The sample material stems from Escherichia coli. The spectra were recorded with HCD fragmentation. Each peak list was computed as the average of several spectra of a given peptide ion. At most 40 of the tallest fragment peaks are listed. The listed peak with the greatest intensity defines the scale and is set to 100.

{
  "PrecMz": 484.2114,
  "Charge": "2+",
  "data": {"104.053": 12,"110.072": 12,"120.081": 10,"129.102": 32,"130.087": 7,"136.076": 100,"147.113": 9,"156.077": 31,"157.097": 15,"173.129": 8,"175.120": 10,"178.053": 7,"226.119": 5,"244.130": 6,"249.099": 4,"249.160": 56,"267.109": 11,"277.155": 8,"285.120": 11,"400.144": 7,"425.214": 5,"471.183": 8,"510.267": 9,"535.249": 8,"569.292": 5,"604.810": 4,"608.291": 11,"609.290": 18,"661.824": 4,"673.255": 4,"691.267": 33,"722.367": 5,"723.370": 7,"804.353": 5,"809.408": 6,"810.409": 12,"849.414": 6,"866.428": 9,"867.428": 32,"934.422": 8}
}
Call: YLGYADEH (prob. 0.99)
Mods: none
Molecular formula: C44H58N10O15
Cleavages seen: 6 of 7
Order taken from the database: G3-Y4
Annotation: 136.076 is Imm-Y; 249.160 is a2; 691.267 is y6; 156.077 is y1; 110.072 is Imm-H; 267.109 is y2-H2O; 285.120 is y2; 277.155 is b2; 471.183 is y4; 400.144 is y3; 804.353 is y7; 673.255 is y6-H2O